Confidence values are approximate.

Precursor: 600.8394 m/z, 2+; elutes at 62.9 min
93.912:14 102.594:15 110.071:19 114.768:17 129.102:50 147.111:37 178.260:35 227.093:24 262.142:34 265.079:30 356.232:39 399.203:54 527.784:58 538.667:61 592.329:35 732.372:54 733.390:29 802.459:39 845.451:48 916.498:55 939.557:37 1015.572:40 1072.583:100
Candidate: KGVAISFVHDK, firm, 99%
Elemental formula: C55H89N15O15; Theoretical neutral mass: 1199.6663 Da; Matched intensity: 71%; Bond coverage: 8 of 10; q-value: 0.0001
Fragment annotation:
mz,ion
110.071,immonium H
129.102,y1-18
147.111,y1
262.142,y2
356.232,b4
399.203,y3
527.784,b10(2+)
592.329,precursor-17(2+)
732.372,y6
845.451,y7
916.498,y8
939.557,b9
1015.572,y9
1072.583,y10

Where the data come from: Sample details: organism: Saccharomyces cerevisiae. Protein cleavage by trypsin. Fragmentation was done with HCD.